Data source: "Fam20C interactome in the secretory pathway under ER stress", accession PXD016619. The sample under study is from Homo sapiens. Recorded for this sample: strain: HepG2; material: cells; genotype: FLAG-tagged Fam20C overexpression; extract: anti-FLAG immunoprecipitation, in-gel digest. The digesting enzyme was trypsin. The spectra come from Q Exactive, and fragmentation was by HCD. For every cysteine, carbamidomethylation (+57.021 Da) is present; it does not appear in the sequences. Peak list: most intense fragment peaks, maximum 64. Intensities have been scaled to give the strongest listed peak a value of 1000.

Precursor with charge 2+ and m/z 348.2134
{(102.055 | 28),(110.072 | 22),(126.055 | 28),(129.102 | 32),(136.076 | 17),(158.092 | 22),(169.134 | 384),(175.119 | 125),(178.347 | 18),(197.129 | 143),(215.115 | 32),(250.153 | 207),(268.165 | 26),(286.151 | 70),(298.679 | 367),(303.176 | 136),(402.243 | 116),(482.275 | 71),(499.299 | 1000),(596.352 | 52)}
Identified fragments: 175.12 (y1), 303.18 (y3), 402.24 (y4), 499.30 (y5), 250.15 (y5²⁺), 596.35 (y6), 298.68 (y6²⁺), 197.13 (b2), 158.09 (y1-NH3), 215.12 (y2-NH3), 286.15 (y3-NH3), 482.28 (y5-NH3), 169.13 (a2), 268.17 (int(PVA))
Peptide matches:
- VPPVAGR: 99%
Modifications: none
Molecular formula: C31H54N10O8
Calculated mass: 694.4126 Da
Error: -0.5 ppm
Explained intensity: 95%
Cleavages seen: 5 of 6
Protein: Extracellular serine/threonine protein kinase FAM20C (FAM20C, Q8IXL6)
Protein positions: 326-332
Observed mass: 694.412 Da
Order not fixed by the main ion series: A5-G6